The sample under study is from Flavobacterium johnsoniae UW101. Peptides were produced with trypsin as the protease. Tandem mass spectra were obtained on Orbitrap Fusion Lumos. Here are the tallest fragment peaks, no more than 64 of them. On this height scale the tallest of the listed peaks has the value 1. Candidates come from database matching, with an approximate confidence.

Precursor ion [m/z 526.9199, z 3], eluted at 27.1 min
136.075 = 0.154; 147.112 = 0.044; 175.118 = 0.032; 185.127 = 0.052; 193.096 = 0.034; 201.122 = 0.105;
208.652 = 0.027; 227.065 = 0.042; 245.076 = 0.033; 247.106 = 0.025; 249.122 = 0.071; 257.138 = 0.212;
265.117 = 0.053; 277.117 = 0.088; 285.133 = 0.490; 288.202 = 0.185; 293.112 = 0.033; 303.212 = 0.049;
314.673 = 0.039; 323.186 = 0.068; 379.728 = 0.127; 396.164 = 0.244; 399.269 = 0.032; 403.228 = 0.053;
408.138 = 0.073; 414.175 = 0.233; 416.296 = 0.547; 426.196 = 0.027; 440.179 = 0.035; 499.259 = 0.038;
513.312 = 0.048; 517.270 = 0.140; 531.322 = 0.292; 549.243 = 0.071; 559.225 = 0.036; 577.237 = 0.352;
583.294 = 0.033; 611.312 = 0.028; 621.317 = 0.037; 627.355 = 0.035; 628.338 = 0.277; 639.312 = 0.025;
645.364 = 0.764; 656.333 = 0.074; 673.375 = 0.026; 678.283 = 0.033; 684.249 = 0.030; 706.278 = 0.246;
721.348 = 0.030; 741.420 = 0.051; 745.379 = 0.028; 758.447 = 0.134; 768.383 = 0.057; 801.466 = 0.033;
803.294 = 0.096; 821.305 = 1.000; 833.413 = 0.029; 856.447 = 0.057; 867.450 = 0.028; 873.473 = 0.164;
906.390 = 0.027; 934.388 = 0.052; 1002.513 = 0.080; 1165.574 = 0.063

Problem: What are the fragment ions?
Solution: 147.11 -> y1; 303.21 -> y2; 416.30 -> y3; 208.65 -> y3^2+; 531.32 -> y4; 645.36 -> y5; 323.19 -> y5^2+; 758.45 -> y6; 379.73 -> y6^2+; 873.47 -> y7; 1002.51 -> y8; 1165.57 -> y9; 583.29 -> y9^2+; 721.35 -> y11^2+; 285.13 -> b2; 414.18 -> b3; 577.24 -> b4; 706.28 -> b5; 821.31 -> b6; 934.39 -> b7; 399.27 -> y3-NH3; 513.31 -> y4-H2O; 627.36 -> y5-H2O; 628.34 -> y5-NH3; 314.67 -> y5-NH3^2+; 741.42 -> y6-NH3; 856.45 -> y7-NH3; 396.16 -> b3-H2O; 559.23 -> b4-H2O; 803.29 -> b6-H2O; 257.14 -> a2; 549.24 -> a4; 678.28 -> a5; 906.39 -> a7; 227.07 -> internal-ED-H2O; 245.08 -> internal-ED; 249.12 -> internal-FE-CO; 265.12 -> internal-EY-CO; 277.12 -> internal-FE; 293.11 -> internal-EY; 408.14 -> internal-YED; 440.18 -> internal-FEY; 499.26 -> internal-NDLR; 136.08 -> imm Y

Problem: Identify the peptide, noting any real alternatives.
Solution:
1) HFEYEDINDLRK, secure

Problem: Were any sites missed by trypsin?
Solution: Yes, 1; the enzyme did not cut after R11.

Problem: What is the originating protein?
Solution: Uncharacterized protein (Fjoh_4340, A5FBS9), residues 149 to 160.

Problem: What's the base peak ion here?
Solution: m/z 821.305 is due to b6, that is, the first 6 residues (HFEYED), charge 1+.